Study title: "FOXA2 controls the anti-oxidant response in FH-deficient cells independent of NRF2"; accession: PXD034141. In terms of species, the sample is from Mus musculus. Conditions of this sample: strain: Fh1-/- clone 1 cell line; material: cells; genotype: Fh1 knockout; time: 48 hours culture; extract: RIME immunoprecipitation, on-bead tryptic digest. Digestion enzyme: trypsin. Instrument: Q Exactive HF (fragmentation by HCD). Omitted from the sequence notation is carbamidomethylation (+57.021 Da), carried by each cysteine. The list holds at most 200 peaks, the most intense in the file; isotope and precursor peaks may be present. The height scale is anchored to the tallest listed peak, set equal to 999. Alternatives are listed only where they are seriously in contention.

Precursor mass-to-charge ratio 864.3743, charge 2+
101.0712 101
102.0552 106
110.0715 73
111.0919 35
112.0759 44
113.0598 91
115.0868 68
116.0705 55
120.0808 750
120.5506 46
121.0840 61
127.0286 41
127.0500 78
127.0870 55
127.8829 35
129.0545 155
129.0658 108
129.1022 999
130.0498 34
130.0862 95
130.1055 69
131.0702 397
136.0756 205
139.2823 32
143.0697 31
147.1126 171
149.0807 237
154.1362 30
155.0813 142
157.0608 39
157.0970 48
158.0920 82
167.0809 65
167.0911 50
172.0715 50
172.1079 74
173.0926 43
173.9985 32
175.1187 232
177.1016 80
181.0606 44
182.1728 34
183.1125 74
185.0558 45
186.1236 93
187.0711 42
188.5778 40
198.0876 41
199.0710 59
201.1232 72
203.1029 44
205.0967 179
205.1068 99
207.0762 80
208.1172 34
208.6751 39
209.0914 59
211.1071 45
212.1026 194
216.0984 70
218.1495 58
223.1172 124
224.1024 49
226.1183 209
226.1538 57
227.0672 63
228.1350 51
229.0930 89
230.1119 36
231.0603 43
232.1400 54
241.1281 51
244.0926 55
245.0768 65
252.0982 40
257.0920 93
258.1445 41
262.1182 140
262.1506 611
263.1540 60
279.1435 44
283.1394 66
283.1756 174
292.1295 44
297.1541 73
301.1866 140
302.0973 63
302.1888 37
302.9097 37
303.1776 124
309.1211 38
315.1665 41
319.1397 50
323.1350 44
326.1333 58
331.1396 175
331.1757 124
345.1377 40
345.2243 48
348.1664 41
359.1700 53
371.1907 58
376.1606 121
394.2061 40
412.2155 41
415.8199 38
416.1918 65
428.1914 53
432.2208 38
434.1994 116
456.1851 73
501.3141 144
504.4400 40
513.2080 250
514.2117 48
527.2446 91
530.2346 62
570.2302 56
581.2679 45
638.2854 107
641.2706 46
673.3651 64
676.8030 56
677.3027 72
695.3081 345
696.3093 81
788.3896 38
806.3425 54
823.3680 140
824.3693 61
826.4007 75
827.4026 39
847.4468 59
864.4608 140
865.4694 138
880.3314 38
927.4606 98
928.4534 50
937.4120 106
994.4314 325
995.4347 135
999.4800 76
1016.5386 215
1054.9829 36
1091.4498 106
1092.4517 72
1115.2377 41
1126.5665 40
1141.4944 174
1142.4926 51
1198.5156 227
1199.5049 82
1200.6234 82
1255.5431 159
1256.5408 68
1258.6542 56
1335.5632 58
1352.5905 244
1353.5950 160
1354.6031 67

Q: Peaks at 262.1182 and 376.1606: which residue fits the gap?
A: A difference of 114.0424 is observed; it matches asparagine (N), residue mass 114.0429.

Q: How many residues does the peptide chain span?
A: Its length is 18 residues.

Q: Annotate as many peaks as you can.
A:
y1 +R 175.12
y2 +S 262.15
y4 +GN[+0.9840] 434.20
y5 +F 581.27
y6 +G 638.29
y7 +G 695.31
y8 +Q 823.37
y9 +N 937.41
y10 +G 994.43
y11 +F 1141.49
y12 +G 1198.52
y13 +G 1255.54
y14 +P 1352.59
y14^2+ 676.80
b2 +FG 205.10
b3 +G 262.12
b4 +N 376.16
b6 +PG 530.23
y1-17 158.09
y3-18 359.17
y4-18 416.19
y7-18 677.30
y8-17 806.34
y14-17 1335.56
b5-17 456.19
b6-17 513.21
b7-17 570.23
a2 177.10
a4 348.17
internal PGG 212.10
internal GGN 229.09
internal FGN 319.14
Imm-Q 101.07
Imm-F 120.08
Imm-F M+1 121.08
y2 M+1 263.15
b6-17 M+1 514.21
y7 M+1 696.31
y8 M+1 824.37
y10 M+1 995.43
y11 M+1 1142.49
y13 M+1 1256.54
y14 M+1 1353.60
y14 M+2 1354.60

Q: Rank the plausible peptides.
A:
1. FGGNPGGFGNQGGFGN[+0.9840]SR (99%)